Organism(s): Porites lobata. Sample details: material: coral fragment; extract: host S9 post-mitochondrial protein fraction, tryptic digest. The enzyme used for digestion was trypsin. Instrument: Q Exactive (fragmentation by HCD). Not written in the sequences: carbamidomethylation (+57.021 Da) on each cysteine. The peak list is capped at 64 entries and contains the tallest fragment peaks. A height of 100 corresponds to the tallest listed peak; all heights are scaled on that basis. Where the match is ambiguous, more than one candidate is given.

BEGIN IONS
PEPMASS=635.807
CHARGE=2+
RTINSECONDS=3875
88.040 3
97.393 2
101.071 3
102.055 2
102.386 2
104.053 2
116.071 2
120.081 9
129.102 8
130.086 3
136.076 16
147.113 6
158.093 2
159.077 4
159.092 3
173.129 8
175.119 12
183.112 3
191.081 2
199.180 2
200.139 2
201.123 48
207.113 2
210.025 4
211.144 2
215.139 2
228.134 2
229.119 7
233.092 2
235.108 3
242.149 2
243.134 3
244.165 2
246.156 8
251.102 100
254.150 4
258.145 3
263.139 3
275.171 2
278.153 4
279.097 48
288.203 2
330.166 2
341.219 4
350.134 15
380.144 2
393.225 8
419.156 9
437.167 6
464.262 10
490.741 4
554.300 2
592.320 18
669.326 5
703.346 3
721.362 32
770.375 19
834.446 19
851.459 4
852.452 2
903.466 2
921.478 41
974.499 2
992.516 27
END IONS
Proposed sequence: DYASLEQAFAR
Assignment confidence: 99%
Modifications: none
Molecular formula: C56H83N15O19
Monoisotopic mass: 1269.5990 Da
Explained intensity: 80%
Protein's organism: Porites lobata
Neutral mass: 1269.599 Da
Residues whose order the peaks leave open: D1-Y2
Fragment annotation: a2 = 251.10; b2 = 279.10; internal-SL = 201.12; y8 = 921.48; y6 = 721.36; y9 = 992.52; y7 = 834.45; y5 = 592.32; imm. Y = 136.08; b3 = 350.13; y1 = 175.12; y4 = 464.26; b4-H2O = 419.16; imm. F = 120.08; y3 = 393.23; y2 = 246.16; internal-SL-CO = 173.13; b4 = 437.17; internal-AS = 159.08; internal-SL-H2O = 183.11; internal-LE = 243.13; internal-YA = 235.11; y6-H2O = 703.35; imm. Q = 101.07; a1 = 88.04; imm. E = 102.06; internal-YA-CO = 207.11; internal-SLE = 330.17; y8-H2O = 903.47; internal-LE-CO = 215.14; y1-NH3 = 158.09; y9-H2O = 974.50